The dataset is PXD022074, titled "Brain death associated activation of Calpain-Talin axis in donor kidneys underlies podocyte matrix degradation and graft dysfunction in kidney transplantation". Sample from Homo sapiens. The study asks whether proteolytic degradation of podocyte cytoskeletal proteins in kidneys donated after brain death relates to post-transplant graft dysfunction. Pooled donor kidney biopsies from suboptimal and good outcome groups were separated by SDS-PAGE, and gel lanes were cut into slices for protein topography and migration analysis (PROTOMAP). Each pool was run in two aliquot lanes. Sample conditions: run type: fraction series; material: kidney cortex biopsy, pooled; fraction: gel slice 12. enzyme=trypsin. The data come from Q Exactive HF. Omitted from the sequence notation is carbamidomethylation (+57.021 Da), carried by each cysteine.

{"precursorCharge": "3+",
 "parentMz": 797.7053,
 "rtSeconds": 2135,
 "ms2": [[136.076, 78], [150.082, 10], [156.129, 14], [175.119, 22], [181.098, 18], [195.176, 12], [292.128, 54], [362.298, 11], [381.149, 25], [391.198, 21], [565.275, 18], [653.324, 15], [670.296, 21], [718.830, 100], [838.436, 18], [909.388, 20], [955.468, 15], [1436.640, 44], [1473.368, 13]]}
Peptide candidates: {"YQVAIHQDPPDECGKTEFTR": "fairly high"}
Chemical formula: C103H155N29O35S
Precursor mass error: -0.9 ppm
Organism: Homo sapiens
Stretches of unproven order: Y1-Q2, A4-D8, P10-C13, G14-K15, T16-T19
Fragment matches:
175.119 y1
653.324 y5
838.436 y7
670.296 y11^2
1436.640 y12
718.830 y12^2
292.128 b2
391.198 b3
955.468 b8
381.149 HQD internal
136.076 Y immonium